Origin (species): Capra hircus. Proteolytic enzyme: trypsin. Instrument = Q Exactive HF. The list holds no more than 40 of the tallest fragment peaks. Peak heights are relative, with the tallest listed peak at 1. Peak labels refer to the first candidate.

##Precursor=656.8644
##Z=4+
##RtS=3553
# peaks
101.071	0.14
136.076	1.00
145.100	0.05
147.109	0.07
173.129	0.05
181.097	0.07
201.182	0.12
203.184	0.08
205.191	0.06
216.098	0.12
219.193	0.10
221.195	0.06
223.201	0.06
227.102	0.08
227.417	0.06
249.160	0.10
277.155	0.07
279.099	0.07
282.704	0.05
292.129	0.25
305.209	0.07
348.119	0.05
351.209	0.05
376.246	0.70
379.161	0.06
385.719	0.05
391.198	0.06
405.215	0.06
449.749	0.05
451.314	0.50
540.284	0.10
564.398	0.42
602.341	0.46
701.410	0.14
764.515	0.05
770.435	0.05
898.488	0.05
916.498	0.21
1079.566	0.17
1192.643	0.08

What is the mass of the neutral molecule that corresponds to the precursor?
2623.428 Da, i.e. (m/z − 1.00728) × 4.

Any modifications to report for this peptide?
Yes, namely an iTRAQ 8-plex tag on the N-terminus and an iTRAQ 8-plex tag on K17.

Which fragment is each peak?
451.314 is y1; 564.398 is y2; 282.704 is y2^2; 764.515 is y4; 376.246 is b1; 602.341 is b3; 701.410 is b4; 916.498 is b6; 1079.566 is b7; 1192.643 is b8; 770.435 is b5-H2O; 898.488 is b6-H2O; 216.098 is int SQ; 227.102 is int PE; 249.160 is int YI-CO; 277.155 is int YI; 292.129 is int QY; 379.161 is int SQY; 391.198 is int YQV; 101.071 is imm. Q; 136.076 is imm. Y; 305.209 is whole tag

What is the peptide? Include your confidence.
(itraq8)-APEVSQYIYQVYDSILK(itraq8) (confidence 99%)

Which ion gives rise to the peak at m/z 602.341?
That peak, m/z 602.341, is b3: the first 3 residues (APE), charge 1+.

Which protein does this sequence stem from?
AP complex subunit beta (AP2B1, A0A452F9D0), residues 934 to 950.